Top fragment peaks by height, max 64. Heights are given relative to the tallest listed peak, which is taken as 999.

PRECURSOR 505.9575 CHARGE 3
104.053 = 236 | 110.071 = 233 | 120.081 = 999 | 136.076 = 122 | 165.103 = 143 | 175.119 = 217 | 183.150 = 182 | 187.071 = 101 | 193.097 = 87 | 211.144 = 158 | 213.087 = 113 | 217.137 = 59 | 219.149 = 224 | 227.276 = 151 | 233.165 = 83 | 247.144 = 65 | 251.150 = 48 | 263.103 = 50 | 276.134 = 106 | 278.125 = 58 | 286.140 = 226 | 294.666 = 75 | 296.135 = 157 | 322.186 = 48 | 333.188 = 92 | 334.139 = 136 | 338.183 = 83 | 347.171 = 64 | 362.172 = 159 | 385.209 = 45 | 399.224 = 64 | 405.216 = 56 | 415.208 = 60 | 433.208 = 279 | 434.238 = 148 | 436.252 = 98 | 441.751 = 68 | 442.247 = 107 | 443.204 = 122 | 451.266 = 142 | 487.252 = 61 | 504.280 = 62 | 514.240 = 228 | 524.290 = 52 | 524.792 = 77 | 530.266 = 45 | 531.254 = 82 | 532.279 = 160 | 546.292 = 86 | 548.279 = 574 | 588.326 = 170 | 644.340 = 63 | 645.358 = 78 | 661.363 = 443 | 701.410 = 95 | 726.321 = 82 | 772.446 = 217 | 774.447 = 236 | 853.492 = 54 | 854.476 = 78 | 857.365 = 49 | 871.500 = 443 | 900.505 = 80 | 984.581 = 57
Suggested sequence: VFDAVLPLLNTSAR (confidence 99%)
Share of listed intensity explained: 61%
Cleavages seen: 11 of 13
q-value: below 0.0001
Neutral mass: 1514.851 Da
Order not shown by the fragments: V1-F2, S12-A13
What each peak is: 120.081 (immonium F) | 548.279 (y5) | 661.363 (y6) | 871.500 (y8) | 433.208 (b4) | 774.447 (y7) | 286.140 (internal-DAV) | 219.149 (a2) | 175.119 (y1) | 183.150 (internal-LP-CO) | 532.279 (b5) | 362.172 (b3) | 211.144 (internal-LP) | 434.238 (y4) | 334.139 (internal-FDA) | 187.071 (internal-DA) | 436.252 (y8 2+) | 333.188 (y3) | 531.254 (y5-NH3) | 854.476 (y8-NH3) | 645.358 (b6) | 247.144 (b2) | 399.224 (internal-DAVL) | 644.340 (y6-NH3) | 504.280 (a5) | 984.581 (y9) | 405.216 (a4) | 853.492 (y8-H2O) | 263.103 (internal-FD) | 530.266 (y5-H2O)

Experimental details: Protease used: trypsin. Peptides were fragmented with HCD.